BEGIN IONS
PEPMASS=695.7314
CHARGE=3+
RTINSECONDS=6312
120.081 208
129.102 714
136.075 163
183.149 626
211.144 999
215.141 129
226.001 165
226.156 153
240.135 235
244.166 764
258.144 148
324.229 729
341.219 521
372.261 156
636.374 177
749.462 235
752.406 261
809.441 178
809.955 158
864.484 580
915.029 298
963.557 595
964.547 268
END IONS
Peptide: GSIPLLWNQIVDLTYKPK
Conf.: good, 90%
Elemental formula: C99H157N23O26; Monoisotopic mass: 2084.1670 Da; Mass error: +2.6 ppm; Stretches of unproven order: G1-I3, P4-L5, L6-I10, T14-Y15, P17-K18
Peak labels: 129.102 (y1-H2O); 136.075 (immonium Y); 226.156 (y2-H2O); 240.135 (b3-H2O); 244.166 (y2); 258.144 (b3); 324.229 (int(IPL)); 341.219 (int(QIV)); 372.261 (y3); 636.374 (y5); 749.462 (y6); 752.406 (int(PLLWNQ)); 809.441 (y13^2); 864.484 (y7); 963.557 (y8)

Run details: The biological source of the sample is Solanum lycopersicum. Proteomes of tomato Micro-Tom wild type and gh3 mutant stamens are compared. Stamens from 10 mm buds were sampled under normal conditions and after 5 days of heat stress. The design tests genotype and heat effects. Digestion of the proteins employed trypsin. Measured on Q Exactive.